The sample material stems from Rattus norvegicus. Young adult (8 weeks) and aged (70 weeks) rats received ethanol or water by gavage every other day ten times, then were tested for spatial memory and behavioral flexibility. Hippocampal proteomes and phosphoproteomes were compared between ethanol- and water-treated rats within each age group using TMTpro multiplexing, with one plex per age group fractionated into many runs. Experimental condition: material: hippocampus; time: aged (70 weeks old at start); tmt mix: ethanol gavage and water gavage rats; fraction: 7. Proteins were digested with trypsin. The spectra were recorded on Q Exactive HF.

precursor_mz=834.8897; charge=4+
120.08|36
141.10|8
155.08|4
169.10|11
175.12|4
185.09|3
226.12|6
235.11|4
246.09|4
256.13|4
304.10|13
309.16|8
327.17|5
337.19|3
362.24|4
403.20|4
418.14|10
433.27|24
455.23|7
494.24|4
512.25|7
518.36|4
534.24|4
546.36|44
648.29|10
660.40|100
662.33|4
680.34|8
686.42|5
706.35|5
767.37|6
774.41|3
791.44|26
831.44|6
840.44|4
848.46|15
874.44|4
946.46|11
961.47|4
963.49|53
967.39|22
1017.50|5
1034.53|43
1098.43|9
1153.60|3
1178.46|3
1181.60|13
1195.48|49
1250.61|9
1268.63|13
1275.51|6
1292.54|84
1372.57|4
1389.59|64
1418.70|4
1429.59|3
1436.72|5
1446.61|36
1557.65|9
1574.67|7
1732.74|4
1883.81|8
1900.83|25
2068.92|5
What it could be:
  [+304.2071]-GAINMGDAFSPAPAGTQGPPPMMGMNMNNR 99%
PTMs: a TMTpro tag on the N-terminus
Monoisotopic mass: 3335.5303 Da
Precursor error: -0.2 ppm
Explained intensity: 94%
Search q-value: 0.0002
Protein match: Paraspeckle component 1 (Pspc1, Q4KLH4)
Taxon: Rattus norvegicus
Precursor neutral mass: 3335.530 Da
Order not fixed by the main ion series: P11-A12, P13-A14, G15-T16, M23-M25
Marked peaks: [(175.12, "y1"), (403.20, "y3"), (534.24, "y4"), (648.29, "y5"), (967.39, "y8"), (1098.43, "y9"), (1195.48, "y10"), (1292.54, "y11"), (1389.59, "y12"), (1446.61, "y13"), (1574.67, "y14"), (1732.74, "y16"), (1900.83, "y18"), (2068.92, "y20"), (362.24, "b1"), (433.27, "b2"), (546.36, "b3"), (660.40, "b4"), (791.44, "b5"), (848.46, "b6"), (963.49, "b7"), (1034.53, "b8"), (1181.60, "b9"), (1268.63, "b10"), (1436.72, "b12"), (1178.46, "y10-NH3"), (1275.51, "y11-NH3"), (1372.57, "y12-NH3"), (1429.59, "y13-NH3"), (1557.65, "y14-NH3"), (1883.81, "y18-NH3"), (774.41, "b5-NH3"), (831.44, "b6-NH3"), (946.46, "b7-NH3"), (1017.50, "b8-NH3"), (1250.61, "b10-H2O"), (1418.70, "b12-H2O"), (518.36, "a3"), (1153.60, "a9"), (141.10, "internal-PA-CO"), (155.08, "internal-GP"), (169.10, "internal-PA"), (185.09, "internal-SP"), (226.12, "internal-PAG"), (235.11, "internal-FS"), (246.09, "internal-NM"), (256.13, "internal-SPA"), (304.10, "internal-MGD"), (327.17, "internal-PAGT"), (337.19, "internal-PAPA"), (418.14, "internal-NMGD"), (455.23, "internal-PAGTQ"), (512.25, "internal-PAGTQG"), (120.08, "imm F")]